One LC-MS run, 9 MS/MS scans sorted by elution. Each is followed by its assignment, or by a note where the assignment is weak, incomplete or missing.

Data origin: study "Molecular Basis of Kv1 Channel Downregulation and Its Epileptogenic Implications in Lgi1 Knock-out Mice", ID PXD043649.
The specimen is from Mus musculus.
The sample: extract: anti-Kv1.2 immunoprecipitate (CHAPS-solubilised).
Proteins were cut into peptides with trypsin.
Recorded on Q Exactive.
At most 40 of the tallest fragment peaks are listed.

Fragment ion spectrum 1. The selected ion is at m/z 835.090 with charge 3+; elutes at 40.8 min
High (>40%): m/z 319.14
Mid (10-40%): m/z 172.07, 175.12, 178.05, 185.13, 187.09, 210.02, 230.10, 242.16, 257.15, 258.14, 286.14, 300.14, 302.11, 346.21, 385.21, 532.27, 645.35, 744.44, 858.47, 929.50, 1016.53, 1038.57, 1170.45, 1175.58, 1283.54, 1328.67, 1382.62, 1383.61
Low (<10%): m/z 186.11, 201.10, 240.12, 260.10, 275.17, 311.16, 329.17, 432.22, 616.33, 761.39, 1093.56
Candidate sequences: {"NGFIQSLKD(cam)DPSQSANVLGEAQK": "30%", "NGFIQSLKDD(cam)PSQSANVLGEAQK": "30%", "NGFIQSLK(cam)DDPSQSANVLGEAQK": "10%"}
Fragment matches, taking the likeliest candidate:
346.21 y3
532.27 y5
645.35 y6
858.47 y8
929.50 y9
1016.53 y10
1328.67 y13
172.07 b2
319.14 b3
432.22 b4
258.14 y2-NH3
302.11 b3-NH3

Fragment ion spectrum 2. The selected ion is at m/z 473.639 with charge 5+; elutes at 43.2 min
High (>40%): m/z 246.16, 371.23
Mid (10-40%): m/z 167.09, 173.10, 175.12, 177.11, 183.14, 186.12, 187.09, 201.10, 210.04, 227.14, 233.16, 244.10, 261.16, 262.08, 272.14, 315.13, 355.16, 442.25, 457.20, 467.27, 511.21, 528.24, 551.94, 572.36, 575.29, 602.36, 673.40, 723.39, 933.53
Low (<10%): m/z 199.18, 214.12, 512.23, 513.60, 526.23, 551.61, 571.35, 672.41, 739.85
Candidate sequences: {"NVQDAIADAEQRGEH(cam)ALKDAR": "10%", "NVQDAIAD(cam)AEQRGEHALKDAR": "10%", "NVQDAIADAEQRGE(cam)HALKDAR": "10%", "NVQDAIADAE(cam)QRGEHALKDAR": "10%"}
Fragment matches, taking the likeliest candidate:
175.12 y1
246.16 y2
602.36 y5
673.40 y6
551.61 y14^3+
575.29 y15^3+
214.12 b2
457.20 b4
528.24 b5
511.21 b5-NH3
186.12 a2
551.94 y14^3+ isotope

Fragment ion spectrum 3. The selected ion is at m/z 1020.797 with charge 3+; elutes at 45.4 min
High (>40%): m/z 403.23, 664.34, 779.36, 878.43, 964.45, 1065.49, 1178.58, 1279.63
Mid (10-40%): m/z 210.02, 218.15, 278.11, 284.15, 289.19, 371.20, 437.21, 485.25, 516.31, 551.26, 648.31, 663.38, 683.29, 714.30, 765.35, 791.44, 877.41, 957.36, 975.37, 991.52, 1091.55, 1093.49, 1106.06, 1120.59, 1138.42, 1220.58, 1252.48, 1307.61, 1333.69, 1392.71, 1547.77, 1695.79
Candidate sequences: {"TPQNSADC(cam)TYNLSS(fo)TLTLTSTQYNSHK": "35%", "TPQNSADC(cam)TYNLS(fo)STLTLTSTQYNSHK": "35%", "TPQNSADC(cam)TYNLSST(fo)LTLTSTQYNSHK": "20%"}
Fragment matches, taking the likeliest candidate:
371.20 y3
485.25 y4
648.31 y5
877.41 y7
964.45 y8
1065.49 y9
1178.58 y10
1279.63 y11
1392.71 y12
714.30 b7
975.37 b9
1252.48 b11
278.11 internal-YN

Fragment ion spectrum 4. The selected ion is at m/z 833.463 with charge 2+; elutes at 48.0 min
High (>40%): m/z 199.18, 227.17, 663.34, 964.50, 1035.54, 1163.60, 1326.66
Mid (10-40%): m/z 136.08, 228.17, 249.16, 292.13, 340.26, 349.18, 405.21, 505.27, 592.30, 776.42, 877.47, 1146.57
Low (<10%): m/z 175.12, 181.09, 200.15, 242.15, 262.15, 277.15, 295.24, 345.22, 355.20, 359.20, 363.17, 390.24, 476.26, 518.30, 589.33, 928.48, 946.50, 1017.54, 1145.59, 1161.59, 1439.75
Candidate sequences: {"LLIYQASTLASGVSSR": "75%"}
Fragment matches:
175.12 y1
262.15 y2
349.18 y3
505.27 y5
592.30 y6
663.34 y7
776.42 y8
877.47 y9
964.50 y10
1035.54 y11
1163.60 y12
1326.66 y13
1439.75 y14
227.17 b2
340.26 b3
946.50 y10-H2O
1017.54 y11-H2O
1145.59 y12-H2O
1146.57 y12-NH3
199.18 a2
249.16 internal-IY-CO
277.15 internal-IY
292.13 internal-YQ
363.17 internal-YQA
390.24 internal-LIY
405.21 internal-IYQ
518.30 internal-LIYQ
136.08 immonium Y

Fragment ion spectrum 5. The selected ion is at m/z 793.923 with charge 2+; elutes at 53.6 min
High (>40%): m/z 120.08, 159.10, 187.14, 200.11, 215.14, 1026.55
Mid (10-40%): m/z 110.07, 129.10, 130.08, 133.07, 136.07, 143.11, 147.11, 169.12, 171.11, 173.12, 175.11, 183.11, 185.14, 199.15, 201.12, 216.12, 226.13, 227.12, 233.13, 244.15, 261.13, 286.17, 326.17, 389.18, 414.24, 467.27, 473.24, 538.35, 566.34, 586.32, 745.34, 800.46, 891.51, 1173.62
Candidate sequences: {"TLAQFPETLLGD(cam)PK": "70%"}
Fragment matches:
473.24 y4
586.32 y5
800.46 y7
1026.55 y9
1173.62 y10
215.14 b2
286.17 b3
414.24 b4
120.08 immonium F

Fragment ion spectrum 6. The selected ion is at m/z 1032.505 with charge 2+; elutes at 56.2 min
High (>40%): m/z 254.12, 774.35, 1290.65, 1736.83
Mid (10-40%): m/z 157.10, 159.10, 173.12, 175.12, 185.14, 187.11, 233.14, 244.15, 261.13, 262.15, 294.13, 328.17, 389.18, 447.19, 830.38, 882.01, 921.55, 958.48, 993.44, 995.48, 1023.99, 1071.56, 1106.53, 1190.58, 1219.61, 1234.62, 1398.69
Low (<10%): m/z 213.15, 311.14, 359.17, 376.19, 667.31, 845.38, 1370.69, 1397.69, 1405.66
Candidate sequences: {"(cam)-NRPSFDAILYYYQSGGR": "70%"}
Fragment matches:
175.12 y1
376.19 y4
830.38 y7
993.44 y8
1106.53 y9
1219.61 y10
1290.65 y11
1736.83 y15
328.17 b2
774.35 b6
958.48 b8
1071.56 b9
1234.62 b10
1397.69 b11
359.17 y4-NH3
311.14 b2-NH3
1023.99 precursor-NH3^2+
447.19 internal-PSFD
1398.69 b11 isotope

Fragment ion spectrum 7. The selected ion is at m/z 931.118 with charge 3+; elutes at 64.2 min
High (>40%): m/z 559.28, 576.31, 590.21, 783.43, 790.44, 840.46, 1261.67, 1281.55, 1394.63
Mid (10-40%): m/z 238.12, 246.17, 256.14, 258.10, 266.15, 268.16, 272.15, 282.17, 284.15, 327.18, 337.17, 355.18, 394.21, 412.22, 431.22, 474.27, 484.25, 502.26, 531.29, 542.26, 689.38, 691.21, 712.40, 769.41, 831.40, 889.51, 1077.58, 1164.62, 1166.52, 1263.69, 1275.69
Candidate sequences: {"(cam)-APSVFPLAPC(cam)C(cam)GDTPSSTVTLGC(cam)LVK": "35%"}
Fragment matches:
576.31 y5
790.44 y7
889.51 y8
1077.58 y10
1164.62 y11
1261.67 y12
412.22 b4
559.28 b5
769.41 b7
840.46 b8
502.26 y4-NH3
394.21 b4-H2O
531.29 a5
431.22 internal-PSVF
691.21 internal-PC(cam)C(cam)GDT

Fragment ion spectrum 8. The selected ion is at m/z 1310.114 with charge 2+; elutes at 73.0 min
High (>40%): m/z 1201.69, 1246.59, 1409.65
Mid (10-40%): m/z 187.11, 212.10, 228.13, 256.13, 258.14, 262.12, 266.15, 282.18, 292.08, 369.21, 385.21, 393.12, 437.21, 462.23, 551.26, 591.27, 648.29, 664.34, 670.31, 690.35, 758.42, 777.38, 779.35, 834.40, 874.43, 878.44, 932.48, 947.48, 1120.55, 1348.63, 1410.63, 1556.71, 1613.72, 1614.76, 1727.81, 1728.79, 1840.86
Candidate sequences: no peptide assigned

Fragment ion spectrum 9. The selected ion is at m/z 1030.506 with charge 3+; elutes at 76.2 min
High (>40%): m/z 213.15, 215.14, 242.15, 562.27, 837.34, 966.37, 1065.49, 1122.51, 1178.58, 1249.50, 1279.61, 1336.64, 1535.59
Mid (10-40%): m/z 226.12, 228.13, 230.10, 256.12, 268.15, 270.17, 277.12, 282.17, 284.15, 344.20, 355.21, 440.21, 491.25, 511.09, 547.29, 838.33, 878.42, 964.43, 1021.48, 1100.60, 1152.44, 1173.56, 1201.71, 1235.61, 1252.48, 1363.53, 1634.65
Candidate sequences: {"LTFEPLASLQLLQVGDNPWEC(cam)DC(cam)NLR as its M+1 isotope": "85%"}
Fragment matches:
562.27 y4
837.34 y6
966.37 y7
1152.44 y8
1249.50 y9
1363.53 y10
1535.59 y12
1634.65 y13
215.14 b2
491.25 b4
1100.60 b10
344.20 b3-H2O